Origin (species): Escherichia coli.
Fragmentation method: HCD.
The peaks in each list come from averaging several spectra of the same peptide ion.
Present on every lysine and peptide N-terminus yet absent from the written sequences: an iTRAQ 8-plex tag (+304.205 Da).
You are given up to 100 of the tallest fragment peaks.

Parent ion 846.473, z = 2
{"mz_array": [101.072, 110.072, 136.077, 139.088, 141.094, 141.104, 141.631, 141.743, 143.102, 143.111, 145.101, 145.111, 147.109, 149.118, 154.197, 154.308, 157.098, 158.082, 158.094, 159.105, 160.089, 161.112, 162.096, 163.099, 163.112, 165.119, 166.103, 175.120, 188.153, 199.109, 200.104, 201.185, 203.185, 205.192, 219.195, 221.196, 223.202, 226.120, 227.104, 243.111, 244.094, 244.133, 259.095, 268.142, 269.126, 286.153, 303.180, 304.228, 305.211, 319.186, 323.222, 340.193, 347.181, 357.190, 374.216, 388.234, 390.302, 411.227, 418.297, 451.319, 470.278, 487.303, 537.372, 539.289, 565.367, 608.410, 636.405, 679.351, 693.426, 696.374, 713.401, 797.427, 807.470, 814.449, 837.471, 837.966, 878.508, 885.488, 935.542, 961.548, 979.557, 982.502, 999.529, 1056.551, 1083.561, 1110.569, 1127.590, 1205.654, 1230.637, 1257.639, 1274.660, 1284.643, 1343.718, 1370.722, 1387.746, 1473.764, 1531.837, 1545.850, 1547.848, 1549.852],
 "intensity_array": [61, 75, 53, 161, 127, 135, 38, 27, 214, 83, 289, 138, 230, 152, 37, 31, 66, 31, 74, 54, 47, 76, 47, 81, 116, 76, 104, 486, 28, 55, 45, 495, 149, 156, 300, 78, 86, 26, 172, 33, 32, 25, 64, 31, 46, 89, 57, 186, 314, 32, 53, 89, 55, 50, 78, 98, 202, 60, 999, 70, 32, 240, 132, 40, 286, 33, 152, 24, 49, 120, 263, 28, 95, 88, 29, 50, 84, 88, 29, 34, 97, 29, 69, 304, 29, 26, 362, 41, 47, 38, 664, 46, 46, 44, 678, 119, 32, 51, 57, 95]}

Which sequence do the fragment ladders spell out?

A precursor at m/z 846.473 with charge 2+ means a neutral mass of 1690.931 Da.

y series from the C-terminal end, starting value H2O + H+ (19.018):
y1 175.120: +156.102 = R
y2 303.180: +128.060 = Q
y3 374.216: +71.036 = A
y4 487.303: +113.087 = L/I
y6 713.401: +226.098 = a gap that fits E + P (order open)
y7 814.449: +101.048 = T
y8 885.488: +71.039 = A
y9 999.529: +114.041 = N
y10 1056.551: +57.022 = G
y11 1127.590: +71.039 = A
y12 1274.660: +147.070 = F
Delta (MH+ - last y): 417.28 = L/I with the terminal +304.21

Series: b; read from: N-terminus; start: a proton (1.007):
b1 418.297: +417.290 = L/I with the terminal +304.21
b2 565.367: +147.070 = F
b3 636.405: +71.038 = A
b4 693.426: +57.021 = G
b5 807.470: +114.044 = N
b6 878.508: +71.038 = A
b7 979.557: +101.049 = T
b9 1205.654: +226.097 = a gap that fits E + P (order open)

That gives LFAGNAT(226.097 Da)LAQR; these steps do not settle the rest. L is written for L/I.

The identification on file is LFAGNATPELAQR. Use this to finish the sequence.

226.097: PE, 226.095 by calculation
The whole peptide comes to 1690.931 Da, against 1690.931 measured.

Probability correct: 0.99
Peak assignments: 418.297 (b1), 1274.660 (y12), 175.120 (y1), 1127.590 (y11), 305.211 (tag ion), 1056.551 (y10), 565.367 (b2), 713.401 (y6), 487.303 (y4), 390.302 (a1), 227.104 (internal-PE), 636.405 (b3), 537.372 (a2), 696.374 (y6-17), 979.557 (b7), 807.470 (b5), 340.193 (internal-PEL), 286.153 (y2-17), 885.488 (y8), 814.449 (y7), 878.508 (b6), 374.216 (y3), 158.094 (y1-17), 999.529 (y9), 101.072 (immonium Q), 411.227 (internal-PELA), 303.180 (y2), 199.109 (internal-TP), 837.966 (prec-17^2), 693.426 (b4), 200.104 (internal-AQ), 1205.654 (b9), 539.289 (internal-PELAQ), 1257.639 (y12-17), 961.548 (b7-18), 608.410 (a3), 243.111 (internal-AGN), 470.278 (y4-17), 982.502 (y9-17), 837.471 (prec-18^2), 797.427 (y7-17), 1110.569 (y11-17)